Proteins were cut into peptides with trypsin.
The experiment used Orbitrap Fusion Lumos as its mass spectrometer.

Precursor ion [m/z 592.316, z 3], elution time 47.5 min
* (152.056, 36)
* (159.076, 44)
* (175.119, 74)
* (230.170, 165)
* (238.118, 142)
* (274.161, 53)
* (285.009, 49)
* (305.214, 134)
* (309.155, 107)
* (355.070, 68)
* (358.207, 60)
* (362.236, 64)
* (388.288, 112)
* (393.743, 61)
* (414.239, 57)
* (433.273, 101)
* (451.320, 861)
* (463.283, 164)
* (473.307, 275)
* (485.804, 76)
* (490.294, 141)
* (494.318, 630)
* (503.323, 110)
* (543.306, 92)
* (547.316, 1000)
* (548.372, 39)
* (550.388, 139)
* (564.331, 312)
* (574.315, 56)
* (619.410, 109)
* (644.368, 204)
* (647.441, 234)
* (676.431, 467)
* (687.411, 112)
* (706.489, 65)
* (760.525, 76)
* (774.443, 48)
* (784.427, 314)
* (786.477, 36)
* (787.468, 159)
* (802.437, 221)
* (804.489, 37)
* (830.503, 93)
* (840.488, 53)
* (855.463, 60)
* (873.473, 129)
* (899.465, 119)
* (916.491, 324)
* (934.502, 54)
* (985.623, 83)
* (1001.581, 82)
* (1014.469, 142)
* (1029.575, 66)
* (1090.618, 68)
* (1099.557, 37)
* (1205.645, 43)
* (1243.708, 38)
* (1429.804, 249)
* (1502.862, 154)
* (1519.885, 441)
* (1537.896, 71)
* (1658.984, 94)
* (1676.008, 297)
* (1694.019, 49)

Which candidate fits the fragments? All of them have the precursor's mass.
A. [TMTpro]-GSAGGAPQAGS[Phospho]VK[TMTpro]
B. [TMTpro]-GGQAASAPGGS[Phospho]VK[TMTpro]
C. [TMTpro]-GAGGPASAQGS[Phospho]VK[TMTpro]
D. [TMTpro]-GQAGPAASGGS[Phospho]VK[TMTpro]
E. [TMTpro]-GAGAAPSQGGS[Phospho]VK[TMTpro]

Choice C ([TMTpro]-GAGGPASAQGS[Phospho]VK[TMTpro]).

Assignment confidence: 99%
Peak labels:
mz,ion
305.214,whole tag
362.236,b1
433.273,b2
451.320,y1
490.294,b3
547.316,b4
550.388,y2
619.410,y3-H3PO4
644.368,b5
676.431,y4-H3PO4
774.443,a7
784.427,b7-H2O
802.437,b7
804.489,y5-H3PO4
855.463,b8-H2O
873.473,b8